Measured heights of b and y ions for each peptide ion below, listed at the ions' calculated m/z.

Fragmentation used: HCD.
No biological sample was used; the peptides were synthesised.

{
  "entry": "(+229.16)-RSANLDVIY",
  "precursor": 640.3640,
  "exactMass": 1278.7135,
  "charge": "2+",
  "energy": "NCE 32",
  "mzs": [182.0812, 295.1652, 329.6953, 386.2374, 443.7508, 493.2850, 549.8271, 658.3834, 886.4944, 985.5628, 1098.6469],
  "intensities": [6, 7, 2, 1, 100, 38, 16, 1, 38, 25, 4],
  "annotation": ["y1", "y2", "b4²⁺", "b5²⁺", "b6²⁺", "b7²⁺", "b8²⁺", "b4", "b6", "b7", "b8"]
}

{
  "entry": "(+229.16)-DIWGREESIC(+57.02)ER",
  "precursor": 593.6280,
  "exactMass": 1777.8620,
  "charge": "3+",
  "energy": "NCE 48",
  "mzs": [175.1190, 304.1616, 345.1971, 429.2452, 458.2812, 464.1922, 493.7665, 558.2878, 568.2617, 577.2762, 601.8038, 644.3605, 661.3013, 664.3083, 701.3820, 717.8433, 793.3509, 922.3935],
  "intensities": [63, 11, 100, 5, 34, 13, 3, 12, 2, 6, 7, 16, 1, 12, 6, 3, 6, 5],
  "annotation": ["y1", "y2", "b1", "b5²⁺", "b2", "y3", "b6²⁺", "b7²⁺", "y9²⁺", "y4", "b8²⁺", "b3", "y10²⁺", "y5", "b4", "y11²⁺", "y6", "y7"]
}

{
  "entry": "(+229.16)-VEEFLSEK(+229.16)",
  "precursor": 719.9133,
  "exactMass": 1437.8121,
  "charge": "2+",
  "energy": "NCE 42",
  "mzs": [329.2386, 376.2757, 458.2812, 505.3183, 587.3238, 592.3503, 705.4344, 734.3922, 847.4763, 852.5028, 934.5083, 981.5454, 1063.5509, 1110.5880],
  "intensities": [66, 67, 65, 30, 100, 65, 23, 70, 32, 19, 15, 11, 12, 19],
  "annotation": ["b1", "y1", "b2", "y2", "b3", "y3", "y4", "b4", "b5", "y5", "b6", "y6", "b7", "y7"]
}

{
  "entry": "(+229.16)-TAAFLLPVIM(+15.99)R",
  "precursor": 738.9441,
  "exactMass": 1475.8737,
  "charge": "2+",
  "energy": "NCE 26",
  "mzs": [175.1190, 322.1544, 331.2179, 402.2550, 473.2921, 620.3605, 631.3596, 733.4446, 744.4437, 846.5287, 857.5277, 1004.5961, 1042.6498, 1075.6333, 1146.6704, 1155.7339, 1302.7693],
  "intensities": [26, 3, 35, 28, 42, 39, 50, 52, 26, 100, 24, 25, 15, 19, 25, 9, 9],
  "annotation": ["y1", "y2", "b1", "b2", "b3", "b4", "y5", "b5", "y6", "b6", "y7", "y8", "b8", "y9", "y10", "b9", "b10"]
}

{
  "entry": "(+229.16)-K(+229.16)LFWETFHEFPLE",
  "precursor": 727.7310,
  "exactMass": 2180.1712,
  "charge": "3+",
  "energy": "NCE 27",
  "mzs": [148.0604, 261.1445, 294.2177, 350.7597, 358.1973, 424.2939, 505.2657, 581.8549, 632.3787, 705.9129, 771.3672, 774.4424, 838.9637, 912.4979, 1410.8186],
  "intensities": [3, 9, 2, 2, 100, 5, 19, 4, 7, 18, 1, 18, 47, 49, 2],
  "annotation": ["y1", "y2", "b1²⁺", "b2²⁺", "y3", "b3²⁺", "y4", "b5²⁺", "b6²⁺", "b7²⁺", "y6", "b8²⁺", "b9²⁺", "b10²⁺", "b7"]
}

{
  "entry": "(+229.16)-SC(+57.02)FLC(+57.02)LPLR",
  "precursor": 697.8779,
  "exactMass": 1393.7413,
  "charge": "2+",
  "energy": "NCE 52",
  "mzs": [175.1190, 288.2030, 317.2022, 385.2558, 477.2329, 498.3398, 624.3013, 658.3705, 737.3854, 771.4545, 897.4160, 918.5229],
  "intensities": [94, 6, 31, 21, 100, 7, 75, 4, 24, 3, 7, 1],
  "annotation": ["y1", "y2", "b1", "y3", "b2", "y4", "b3", "y5", "b4", "y6", "b5", "y7"]
}

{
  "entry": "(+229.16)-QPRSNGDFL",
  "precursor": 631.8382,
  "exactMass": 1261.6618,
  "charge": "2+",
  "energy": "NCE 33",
  "mzs": [132.1019, 279.1703, 349.7110, 358.2288, 406.7325, 435.2432, 492.7567, 566.2908, 905.4476, 984.5060],
  "intensities": [2, 6, 1, 20, 2, 1, 100, 8, 9, 2],
  "annotation": ["y1", "y2", "b4²⁺", "b1", "b5²⁺", "b6²⁺", "b7²⁺", "b8²⁺", "y8", "b7"]
}